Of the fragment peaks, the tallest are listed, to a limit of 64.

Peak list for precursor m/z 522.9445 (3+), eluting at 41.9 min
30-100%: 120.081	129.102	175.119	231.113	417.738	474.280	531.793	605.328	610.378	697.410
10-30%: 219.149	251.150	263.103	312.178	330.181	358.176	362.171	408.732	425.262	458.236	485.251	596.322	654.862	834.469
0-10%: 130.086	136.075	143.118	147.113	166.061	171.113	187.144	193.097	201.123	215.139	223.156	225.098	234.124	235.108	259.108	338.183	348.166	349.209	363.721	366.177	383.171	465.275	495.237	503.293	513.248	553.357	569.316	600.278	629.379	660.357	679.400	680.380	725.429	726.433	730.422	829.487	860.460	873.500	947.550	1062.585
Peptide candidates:
1. (pyro)-QFVFDLHSGKLHR (prob. 99%)
Chemical formula: C73H107N21O18
Calculated mass: 1565.8103 Da
Precursor mass error: +0.9 ppm
Organism: Homo sapiens
Measured neutral mass: 1565.812 Da
Residues the ladder does not order: Q1-F2
Identified fragments: 175.119 (y_1+); 312.178 (y_2+); 425.262 (y_3+); 553.357 (y_4+); 610.378 (y_5+); 697.410 (y_6+); 349.209 (y_6++); 834.469 (y_7+); 417.738 (y_7++); 947.550 (y_8+); 474.280 (y_8++); 1062.585 (y_9+); 531.793 (y_9++); 605.328 (y_10++); 654.862 (y_11++); 259.108 (b_2+); 358.176 (b_3+); 679.400 (y_6-H2O+); 680.380 (y_6-NH3+); 408.732 (y_7-H2O++); 465.275 (y_8-H2O++); 596.322 (y_10-H2O++); 231.113 (a_2+); 330.181 (a_3+); 223.156 (int LH-CO); 225.098 (int HS); 235.108 (int FD-CO); 251.150 (int LH); 263.103 (int FD); 338.183 (int LHS); 362.171 (int VFD); 366.177 (int DLH); 513.248 (int FDLH); 120.081 (imm. F)

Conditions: In terms of species, the sample is from Homo sapiens. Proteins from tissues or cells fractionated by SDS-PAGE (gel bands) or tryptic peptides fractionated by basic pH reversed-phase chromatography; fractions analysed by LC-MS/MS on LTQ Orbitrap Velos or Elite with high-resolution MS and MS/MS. Sample details: clinical group: histologically normal; time: adult; material: natural killer cells; extract: basic reversed-phase peptide fractionation; method: basic reversed-phase fractionation, LTQ Orbitrap Elite; fraction: 24. Peptides were produced with trypsin as the protease. Fragmentation: HCD.